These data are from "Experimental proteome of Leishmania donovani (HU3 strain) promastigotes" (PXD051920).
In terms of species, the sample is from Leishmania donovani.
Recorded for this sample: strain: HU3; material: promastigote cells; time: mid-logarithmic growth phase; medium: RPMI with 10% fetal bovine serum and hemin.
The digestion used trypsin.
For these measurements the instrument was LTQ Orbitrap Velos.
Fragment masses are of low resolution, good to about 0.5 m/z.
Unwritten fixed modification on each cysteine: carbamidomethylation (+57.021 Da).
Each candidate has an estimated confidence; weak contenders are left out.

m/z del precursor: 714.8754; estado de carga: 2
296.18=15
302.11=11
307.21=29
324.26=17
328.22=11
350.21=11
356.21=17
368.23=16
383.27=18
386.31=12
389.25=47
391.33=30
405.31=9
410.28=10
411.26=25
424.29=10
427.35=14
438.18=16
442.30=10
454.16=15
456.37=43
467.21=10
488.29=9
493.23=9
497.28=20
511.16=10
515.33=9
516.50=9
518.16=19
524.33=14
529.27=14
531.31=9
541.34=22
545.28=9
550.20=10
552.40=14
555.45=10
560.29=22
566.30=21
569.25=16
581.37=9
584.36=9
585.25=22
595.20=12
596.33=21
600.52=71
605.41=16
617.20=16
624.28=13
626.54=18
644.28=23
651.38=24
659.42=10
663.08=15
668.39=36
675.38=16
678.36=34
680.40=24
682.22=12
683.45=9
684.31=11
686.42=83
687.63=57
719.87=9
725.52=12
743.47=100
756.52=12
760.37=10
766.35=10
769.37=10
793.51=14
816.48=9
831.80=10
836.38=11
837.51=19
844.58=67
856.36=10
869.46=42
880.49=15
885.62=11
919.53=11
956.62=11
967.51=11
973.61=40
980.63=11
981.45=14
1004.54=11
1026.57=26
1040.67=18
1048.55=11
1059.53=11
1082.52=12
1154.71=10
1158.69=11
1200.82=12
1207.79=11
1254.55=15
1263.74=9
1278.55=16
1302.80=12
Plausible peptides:
  AASPEETGPTVTIR | 99%
Elemental formula: C60H101N17O23
Intensity explained: 31%
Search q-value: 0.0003
From protein: Hypothetical_protein_conserved (CGC20_7995, A0A3S7WQS4)
Observed mass: 1427.736 Da
Order not fixed by the main ion series: A1-S3, P4-E5, G8-T10, T12-I13
Marked peaks:
389.25  y3
488.29  y4
743.47  y7
844.58  y8
973.61  y9
600.52  y11 2+
456.37  b5
585.25  b6
1040.67  b11
1254.55  b13
438.18  b5-H2O
668.39  b7-H2O or y6-H2O
686.42  y6 or b7
725.52  y7-H2O or b8-H2O